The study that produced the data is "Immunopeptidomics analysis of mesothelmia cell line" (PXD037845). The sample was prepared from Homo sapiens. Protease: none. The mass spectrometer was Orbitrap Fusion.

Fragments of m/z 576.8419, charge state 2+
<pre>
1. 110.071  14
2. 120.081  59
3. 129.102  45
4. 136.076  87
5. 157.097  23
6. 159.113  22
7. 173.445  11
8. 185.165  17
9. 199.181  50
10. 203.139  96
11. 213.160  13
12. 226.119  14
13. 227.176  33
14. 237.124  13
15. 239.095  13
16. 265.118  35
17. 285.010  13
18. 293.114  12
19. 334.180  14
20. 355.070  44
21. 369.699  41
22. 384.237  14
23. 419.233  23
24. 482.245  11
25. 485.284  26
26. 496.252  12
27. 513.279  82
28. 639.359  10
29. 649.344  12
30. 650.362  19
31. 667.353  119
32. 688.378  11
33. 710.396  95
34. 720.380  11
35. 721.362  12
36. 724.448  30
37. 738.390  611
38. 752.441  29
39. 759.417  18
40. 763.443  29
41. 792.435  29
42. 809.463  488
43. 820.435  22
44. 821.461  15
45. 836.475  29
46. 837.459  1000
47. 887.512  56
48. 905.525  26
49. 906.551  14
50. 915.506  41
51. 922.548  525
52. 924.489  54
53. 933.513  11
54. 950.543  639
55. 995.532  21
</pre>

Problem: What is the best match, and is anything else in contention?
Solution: RVQEPGAVLLA [almost certain]

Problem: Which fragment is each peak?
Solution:
m/z 837.459: b8
m/z 950.543: b9
m/z 738.390: b7
m/z 922.548: a9
m/z 809.463: a8
m/z 667.353: b6
m/z 203.139: y2
m/z 710.396: a7
m/z 513.279: b4
m/z 199.181: int(LL-CO)
m/z 369.699: b7^2
m/z 227.176: int(LL)
m/z 485.284: a4
m/z 419.233: b8^2
m/z 820.435: b8-NH3
m/z 185.165: int(VL-CO)
m/z 334.180: b6^2
m/z 384.237: b3
m/z 226.119: int(PGA)
m/z 213.160: int(VL)
m/z 496.252: b4-NH3
m/z 649.344: b6-H2O
m/z 721.362: b7-NH3
m/z 933.513: b9-NH3
m/z 720.380: b7-H2O
m/z 639.359: a6

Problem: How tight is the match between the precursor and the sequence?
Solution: That is an error of +2.6 ppm, since the calculated m/z is 576.8404.

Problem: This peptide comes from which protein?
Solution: Telomeric repeat-binding factor 2-interacting protein 1 (TERF2IP, Q9NYB0), residues 55 to 65.

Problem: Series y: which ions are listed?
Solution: y2.